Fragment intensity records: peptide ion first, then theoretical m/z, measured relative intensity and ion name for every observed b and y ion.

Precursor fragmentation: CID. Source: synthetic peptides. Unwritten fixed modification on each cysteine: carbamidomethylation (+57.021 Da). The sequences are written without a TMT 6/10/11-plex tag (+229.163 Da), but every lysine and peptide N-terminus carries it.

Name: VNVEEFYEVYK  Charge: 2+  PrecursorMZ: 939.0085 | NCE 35
329.24[0.32] [b1]
376.28[0.52] [y1]
443.28[0.52] [b2]
539.34[1.00] [y2]
542.35[0.39] [b3]
638.41[0.81] [y3]
671.39[0.70] [b4]
767.45[0.54] [y4]
774.89[0.01] [y10²⁺]
800.44[0.97] [b5]
947.50[0.39] [b6]
1077.58[0.72] [y6]
1110.57[0.41] [b7]
1206.62[0.52] [y7]
1239.61[0.86] [b8]
1335.67[0.61] [y8]
1338.68[0.68] [b9]
1434.74[0.21] [y9]
1501.74[0.29] [b10]
1548.78[0.64] [y10]

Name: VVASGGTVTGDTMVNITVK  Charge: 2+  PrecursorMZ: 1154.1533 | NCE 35
329.24[0.14] [b1]
376.28[0.62] [y1]
428.31[0.53] [b2]
475.34[0.25] [y2]
499.34[0.44] [b3]
576.39[0.76] [y3]
586.38[0.44] [b4]
625.35[0.06] [y9²⁺]
643.40[0.22] [b5]
653.87[0.01] [y10²⁺]
689.48[0.23] [y4]
700.42[0.22] [b6]
801.47[0.52] [b7]
803.52[0.81] [y5]
804.45[0.35] [y13²⁺]
861.47[0.14] [y15²⁺]
900.54[0.55] [b8]
902.59[0.47] [y6]
904.98[0.03] [y16²⁺]
940.50[0.03] [y17²⁺]
990.04[0.03] [y18²⁺]
1001.58[0.52] [b9]
1033.63[0.23] [y7]
1058.60[0.18] [b10]
1134.68[0.99] [y8]
1173.63[1.00] [b11]
1249.70[0.16] [y9]
1274.68[0.19] [b12]
1306.72[0.55] [y10]
1405.72[0.27] [b13]
1407.77[0.84] [y11]
1504.79[0.33] [b14]
1506.84[0.37] [y12]
1607.89[0.08] [y13]
1618.83[0.16] [b15]
1664.91[0.16] [y14]
1721.93[0.31] [y15]
1731.91[0.33] [b16]
1808.96[0.29] [y16]
1832.96[0.11] [b17]
1880.00[0.18] [y17]
1932.03[0.23] [b18]
1979.07[0.19] [y18]

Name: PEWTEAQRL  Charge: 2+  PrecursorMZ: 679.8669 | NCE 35
288.20[0.02] [y2]
359.20[0.02] [y6²⁺]
416.26[0.04] [y3]
452.24[0.02] [y7²⁺]
456.27[0.53] [b2]
487.30[0.64] [y4]
614.32[0.54] [b8²⁺]
616.34[0.11] [y5]
642.34[0.27] [b3]
717.39[0.17] [y6]
743.39[0.22] [b4]
872.44[1.00] [b5]
903.47[0.55] [y7]
943.47[0.31] [b6]
1032.51[0.07] [y8]
1071.53[0.25] [b7]

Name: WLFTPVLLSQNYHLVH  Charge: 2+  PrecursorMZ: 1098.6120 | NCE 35
416.25[0.05] [b1]
505.29[0.02] [y4]
529.33[0.08] [b2]
668.35[0.01] [y5]
676.40[0.09] [b3]
777.45[0.18] [b4]
782.39[0.02] [y6]
874.50[0.01] [b5]
910.45[0.01] [y7]
915.00[0.33] [b13²⁺]
971.54[0.81] [b14²⁺]
973.57[0.08] [b6]
997.48[0.06] [y8]
1021.08[1.00] [b15²⁺]
1086.65[0.04] [b7]
1110.57[0.02] [y9]
1199.74[0.12] [b8]
1223.65[0.03] [y10]
1286.77[0.02] [b9]
1414.83[0.02] [b10]
1419.77[0.13] [y12]
1520.82[0.05] [y13]
1528.87[0.04] [b11]
1667.89[0.03] [y14]
1691.94[0.08] [b12]
1780.97[0.02] [y15]
1828.99[0.02] [b13]
1942.08[0.01] [b14]

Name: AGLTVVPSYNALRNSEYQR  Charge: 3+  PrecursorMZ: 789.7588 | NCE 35
301.21[0.12] [b1]
303.18[0.01] [y2]
358.23[0.16] [b2]
398.68[0.01] [y6²⁺]
466.24[0.37] [y3]
471.31[0.19] [b3]
476.73[0.04] [y7²⁺]
533.28[0.11] [y8²⁺]
568.79[0.05] [y9²⁺]
572.36[0.38] [b4]
595.28[0.04] [y4]
625.82[0.05] [y10²⁺]
671.43[0.70] [b5]
682.32[0.16] [y5]
707.35[0.11] [y11²⁺]
750.86[0.08] [y12²⁺]
770.50[0.95] [b6]
796.36[0.15] [y6]
799.39[0.19] [y13²⁺]
843.48[0.14] [b14²⁺]
848.92[0.30] [y14²⁺]
867.55[0.04] [b7]
887.00[0.05] [b15²⁺]
898.46[0.38] [y15²⁺]
948.98[0.66] [y16²⁺]
951.52[1.00] [b16²⁺]
952.46[0.15] [y7]
954.58[0.07] [b8]
1005.52[0.25] [y17²⁺]
1033.05[0.16] [b17²⁺]
1034.03[0.51] [y18²⁺]
1065.54[0.03] [y8]
1097.08[0.58] [b18²⁺]
1117.65[0.03] [b9]
1136.58[0.03] [y9]
1231.69[0.04] [b10]
1302.73[0.03] [b11]
1415.81[0.01] [b12]
1597.77[0.01] [y13]

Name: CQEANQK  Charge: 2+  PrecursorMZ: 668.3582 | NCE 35
345.21[0.03] [y4²⁺]
376.28[0.30] [y1]
390.20[0.37] [b1]
409.73[0.02] [y5²⁺]
473.76[0.05] [y6²⁺]
504.33[0.24] [y2]
518.26[0.32] [b2]
618.38[0.31] [y3]
647.30[1.00] [b3]
689.41[0.64] [y4]
718.34[0.27] [b4]
818.46[0.33] [y5]
832.38[0.19] [b5]
946.52[0.34] [y6]
960.44[0.25] [b6]

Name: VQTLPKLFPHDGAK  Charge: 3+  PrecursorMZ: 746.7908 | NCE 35
329.24[0.07] [b1]
376.28[0.12] [y1]
378.71[0.04] [y5²⁺]
427.24[0.04] [y6²⁺]
447.31[0.01] [y2]
457.30[0.04] [b2]
504.33[0.51] [y3]
558.34[0.07] [b3]
563.37[0.09] [b6²⁺]
619.36[0.15] [y4]
619.92[0.37] [b7²⁺]
671.43[0.22] [b4]
693.45[1.00] [b8²⁺]
735.95[0.03] [y9²⁺]
756.42[0.07] [y5]
784.47[0.31] [y10²⁺]
810.51[0.12] [b10²⁺]
841.01[0.06] [y11²⁺]
853.47[0.51] [y6]
868.02[0.79] [b11²⁺]
891.54[0.07] [y12²⁺]
896.53[0.03] [b12²⁺]
932.05[0.04] [b13²⁺]
955.57[0.18] [y13²⁺]
1000.54[0.07] [y7]
1113.63[0.03] [y8]
1238.82[0.03] [b7]
1385.89[0.06] [b8]

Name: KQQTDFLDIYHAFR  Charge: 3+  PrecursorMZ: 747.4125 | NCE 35
294.22[0.02] [b1²⁺]
322.19[0.02] [y2]
347.18[0.02] [y5²⁺]
358.25[0.06] [b2²⁺]
393.22[0.05] [y3]
422.28[0.06] [b3²⁺]
472.80[0.05] [b4²⁺]
517.77[0.02] [y8²⁺]
530.28[0.93] [y4]
587.43[0.06] [b1]
591.31[0.03] [y9²⁺]
603.85[0.12] [b6²⁺]
648.82[0.01] [y10²⁺]
660.39[0.15] [b7²⁺]
693.35[0.17] [y5]
699.35[0.06] [y11²⁺]
715.49[0.26] [b2]
717.90[1.00] [b8²⁺]
774.45[0.16] [b9²⁺]
806.43[0.38] [y6]
827.40[0.02] [y13²⁺]
843.55[0.04] [b3]
855.98[0.20] [b10²⁺]
921.46[0.15] [y7]
924.51[0.07] [b11²⁺]
944.59[0.01] [b4]
960.03[0.07] [b12²⁺]
1033.56[0.14] [b13²⁺]
1034.54[0.14] [y8]
1059.62[0.03] [b5]
1181.61[0.23] [y9]
1206.69[0.02] [b6]
1296.64[0.04] [y10]
1319.77[0.03] [b7]
1397.68[0.03] [y11]
1434.80[0.02] [b8]

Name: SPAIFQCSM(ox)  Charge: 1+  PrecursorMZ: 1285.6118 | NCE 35
413.12[0.02] [y3]
414.26[0.01] [b2]
485.29[0.28] [b3]
541.17[0.03] [y4]
598.38[0.72] [b4]
688.24[0.07] [y5]
745.44[0.70] [b5]
801.33[0.05] [y6]
872.36[0.02] [y7]
873.50[0.85] [b6]
969.42[1.00] [y8]
1033.53[0.67] [b7]
1120.57[0.87] [b8]

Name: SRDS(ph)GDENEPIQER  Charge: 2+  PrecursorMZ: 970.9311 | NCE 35
304.16[0.02] [y2]
317.20[0.01] [b1]
432.22[0.05] [y3]
443.22[0.03] [y7²⁺]
473.30[0.17] [b2]
528.71[0.07] [b7²⁺]
545.30[0.03] [y4]
565.26[0.02] [y9²⁺]
588.33[0.85] [b3]
593.77[0.02] [y10²⁺]
642.36[0.75] [y5]
650.26[0.01] [b9²⁺]
677.27[0.02] [y11²⁺]
698.78[0.02] [b10²⁺]
755.33[0.05] [b4]
771.40[0.17] [y6]
812.35[0.10] [b5]
819.35[0.03] [b12²⁺]
883.88[0.17] [b13²⁺]
885.44[0.31] [y7]
927.38[0.91] [b6]
1014.49[1.00] [y8]
1056.42[0.06] [b7]
1129.51[0.05] [y9]
1170.46[0.10] [b8]
1186.53[0.33] [y10]
1299.51[0.24] [b9]
1353.53[0.63] [y11]
1396.56[0.03] [b10]
1468.56[0.04] [y12]
1509.64[0.03] [b11]
1624.66[0.01] [y13]
1637.70[0.05] [b12]
1766.74[0.08] [b13]

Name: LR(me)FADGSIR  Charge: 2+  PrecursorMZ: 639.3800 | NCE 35
175.12[0.08] [y1]
274.15[0.01] [y5²⁺]
288.20[0.08] [y2]
309.66[0.06] [y6²⁺]
343.25[0.02] [b1]
366.24[0.02] [b4²⁺]
375.24[0.03] [y3]
383.20[0.06] [y7²⁺]
423.76[0.07] [b5²⁺]
432.26[0.86] [y4]
452.27[0.05] [b6²⁺]
468.26[0.08] [y8²⁺]
495.78[0.14] [b7²⁺]
513.37[0.03] [b2]
547.28[1.00] [y5]
552.32[0.13] [b8²⁺]
618.32[0.14] [y6]
731.48[0.05] [b4]
765.39[0.03] [y7]
846.50[1.00] [b5]
903.52[0.03] [b6]
935.51[0.04] [y8]
990.56[0.11] [b7]
1103.64[0.11] [b8]

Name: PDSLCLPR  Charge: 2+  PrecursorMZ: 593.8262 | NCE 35
175.12[0.02] [y1]
272.17[0.07] [y2]
273.15[0.01] [y4²⁺]
385.26[0.03] [y3]
442.25[0.75] [b2]
529.28[0.09] [b3]
545.29[0.05] [y4]
642.37[0.11] [b4]
658.37[0.06] [y5]
745.40[1.00] [y6]
802.40[0.27] [b5]
860.43[0.04] [y7]
915.48[0.34] [b6]
1012.53[0.07] [b7]